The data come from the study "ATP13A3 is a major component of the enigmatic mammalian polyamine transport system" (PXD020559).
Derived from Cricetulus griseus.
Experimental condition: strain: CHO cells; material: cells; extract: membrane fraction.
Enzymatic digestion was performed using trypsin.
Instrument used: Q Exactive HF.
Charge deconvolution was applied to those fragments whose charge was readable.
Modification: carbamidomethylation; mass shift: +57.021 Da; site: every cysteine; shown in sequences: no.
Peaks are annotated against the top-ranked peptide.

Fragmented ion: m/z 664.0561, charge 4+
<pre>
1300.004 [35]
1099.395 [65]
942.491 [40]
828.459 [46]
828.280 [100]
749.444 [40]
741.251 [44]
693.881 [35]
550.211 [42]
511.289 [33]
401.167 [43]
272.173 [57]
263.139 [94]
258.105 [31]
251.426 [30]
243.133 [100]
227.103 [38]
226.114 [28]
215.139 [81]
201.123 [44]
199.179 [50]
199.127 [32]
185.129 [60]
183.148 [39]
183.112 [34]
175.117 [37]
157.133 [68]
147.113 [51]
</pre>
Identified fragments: 741.251 [y5], 828.280 [y6 +S], 1099.395 [y9 +GDV], 550.211 [y9++], 185.129 [b2 +AI], 157.133 [a2], 401.167 [int VEGD]
Possible peptides:
#1 AIIEEMLGVLEQVEGDVSCCHQH (confidence 0.60)